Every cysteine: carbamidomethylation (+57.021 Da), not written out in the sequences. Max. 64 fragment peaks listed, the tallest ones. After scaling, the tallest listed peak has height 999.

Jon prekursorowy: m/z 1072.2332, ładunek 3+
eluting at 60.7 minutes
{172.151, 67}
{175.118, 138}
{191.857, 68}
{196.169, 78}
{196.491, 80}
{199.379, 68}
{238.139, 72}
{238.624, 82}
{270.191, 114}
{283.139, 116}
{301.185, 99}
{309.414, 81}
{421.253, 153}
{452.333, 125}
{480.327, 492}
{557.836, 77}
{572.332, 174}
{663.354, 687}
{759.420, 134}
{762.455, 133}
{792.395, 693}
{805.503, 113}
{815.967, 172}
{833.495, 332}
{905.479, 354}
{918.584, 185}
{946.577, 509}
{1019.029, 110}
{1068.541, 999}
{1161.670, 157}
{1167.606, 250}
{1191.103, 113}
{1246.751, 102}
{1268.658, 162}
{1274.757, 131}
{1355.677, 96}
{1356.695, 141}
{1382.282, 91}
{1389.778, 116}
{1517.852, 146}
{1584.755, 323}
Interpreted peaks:
175.118	y1
421.253	y3
663.354	y6
792.395	y7
905.479	y8
1068.541	y9
1167.606	y10
1268.658	y11
1355.677	y12
1584.755	y15
270.191	b2
480.327	b4
762.455	b7
833.495	b8
946.577	b9
1161.670	b12
1274.757	b13
1389.778	b14
759.420	b15²⁺
815.967	b16²⁺
572.332	b12-H2O²⁺
452.333	a4
805.503	a8
918.584	a9
1246.751	a13
283.139	int(PAN)
Call: RLPLPANAIGTGIDQIGGDSTVYIEGGQFVR [high, 99%]
PTMs: none
Error: -0.1 ppm
Bond coverage: 19 of 30
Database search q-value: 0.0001
Observed mass: 3213.678 Da
Order not shown by the fragments: R1-L2, P3-L4, P5-N7, G10-G12, G17-D19, G26-Q28, F29-V30

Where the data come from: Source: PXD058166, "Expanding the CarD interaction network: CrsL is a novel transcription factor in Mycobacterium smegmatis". The biological material was derived from Mycolicibacterium smegmatis. Experimental condition: material: cells; genotype: ApeB-FLAG; treatment: anhydrotetracycline induction; dose: 10 ng/mL anhydrotetracycline; time: stationary phase (24 h); medium: Middlebrook 7H9 with 0.2% glycerol and 0.05% Tween 80; extract: anti-FLAG immunoprecipitation eluate. The peptides result from digestion with trypsin. Note that the data were acquired on Orbitrap Fusion Lumos with HCD fragmentation.